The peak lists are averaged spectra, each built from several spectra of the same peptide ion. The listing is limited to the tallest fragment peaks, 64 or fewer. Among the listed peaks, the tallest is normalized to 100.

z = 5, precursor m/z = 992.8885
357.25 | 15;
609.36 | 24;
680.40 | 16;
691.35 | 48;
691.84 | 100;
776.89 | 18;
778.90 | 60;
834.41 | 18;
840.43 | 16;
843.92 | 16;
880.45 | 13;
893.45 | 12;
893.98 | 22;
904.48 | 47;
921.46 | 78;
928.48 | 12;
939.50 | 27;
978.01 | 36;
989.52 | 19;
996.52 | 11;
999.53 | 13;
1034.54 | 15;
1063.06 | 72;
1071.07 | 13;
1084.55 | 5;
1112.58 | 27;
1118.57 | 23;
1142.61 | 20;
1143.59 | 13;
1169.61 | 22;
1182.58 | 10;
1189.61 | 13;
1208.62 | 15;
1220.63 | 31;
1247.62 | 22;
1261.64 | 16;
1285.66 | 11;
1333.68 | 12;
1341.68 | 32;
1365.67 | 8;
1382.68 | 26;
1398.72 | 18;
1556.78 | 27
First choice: LPDAVIAC[Carbamidomethyl]VGGGSNAIGMFADFIN[Deamidated]ETDVGLIGVEPGGHGIETGEHGAPLK (confidence 0.90)
Residues the ladder does not order: L1-I6, G11-A15, I16-E25, T26-D27, G32-E34, P35-H38, G39-A47, P48-K50
Annotated peaks: {"357.25": "y3", "609.36": "b6", "680.40": "b7", "778.90": "y16++", "834.41": "y17-H2O++", "840.43": "b8", "921.46": "y19++", "939.50": "b9", "978.01": "y20++", "996.52": "b10", "1034.54": "y21++", "1063.06": "y22++", "1112.58": "y23++", "1208.62": "y12", "1220.63": "y25++", "1382.68": "b15", "1556.78": "y16"}

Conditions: Sample origin: Escherichia coli. The data were collected using HCD fragmentation.